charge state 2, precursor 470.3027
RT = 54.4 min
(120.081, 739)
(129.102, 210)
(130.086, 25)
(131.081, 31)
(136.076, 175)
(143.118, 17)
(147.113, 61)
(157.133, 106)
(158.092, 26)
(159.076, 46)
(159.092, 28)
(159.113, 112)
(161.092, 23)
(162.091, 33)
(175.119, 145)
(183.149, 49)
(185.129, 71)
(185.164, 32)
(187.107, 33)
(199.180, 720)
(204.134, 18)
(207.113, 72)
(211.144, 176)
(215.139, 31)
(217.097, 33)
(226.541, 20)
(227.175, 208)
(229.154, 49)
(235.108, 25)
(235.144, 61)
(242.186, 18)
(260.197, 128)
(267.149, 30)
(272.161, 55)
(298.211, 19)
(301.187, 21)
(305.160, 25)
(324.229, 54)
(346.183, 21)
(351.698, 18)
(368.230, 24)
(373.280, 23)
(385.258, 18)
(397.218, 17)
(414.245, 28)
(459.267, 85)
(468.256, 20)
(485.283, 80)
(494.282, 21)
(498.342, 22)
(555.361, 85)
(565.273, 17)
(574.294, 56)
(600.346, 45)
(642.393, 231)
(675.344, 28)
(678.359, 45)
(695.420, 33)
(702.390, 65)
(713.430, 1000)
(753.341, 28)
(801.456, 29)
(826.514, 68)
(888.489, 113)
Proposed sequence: LIASGIRPI
How sure: confident, 99%
Mods: none | Theoretical neutral mass: 938.5913 Da | Precursor error: -0.5 ppm | Explained intensity: 49% | Bond coverage: 6 of 8 | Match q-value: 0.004 | From protein: Phenylalanine--tRNA ligase beta subunit (pheT, H9UCZ5) | Measured neutral mass: 938.591 Da | Termini: one end was not made by the enzyme | Stretches of unproven order: S4-G5, P8-I9
Explained peaks: AS-CO internal (131.081), IA-CO internal (157.133), AS internal (159.076), IA internal (185.129), a2+ (199.180), y2-H2O+ (211.144), b2+ (227.175), y2+ (229.154), IAS internal (272.161), b3+ (298.211), y3-NH3+ (368.230), y3+ (385.258), SGIR internal (414.245), y4+ (498.342), y6+ (642.393), y7-H2O+ (695.420), y7+ (713.430), y8+ (826.514)

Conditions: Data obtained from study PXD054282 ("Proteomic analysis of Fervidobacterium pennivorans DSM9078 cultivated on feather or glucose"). Derived from Fervidobacterium pennivorans DSM 9078. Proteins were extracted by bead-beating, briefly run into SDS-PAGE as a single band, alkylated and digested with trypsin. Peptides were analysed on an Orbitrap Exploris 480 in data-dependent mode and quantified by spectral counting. Experimental condition: strain: DSM 9078; genome: CP003260. For digestion, trypsin was used. Measured on Orbitrap Exploris 480.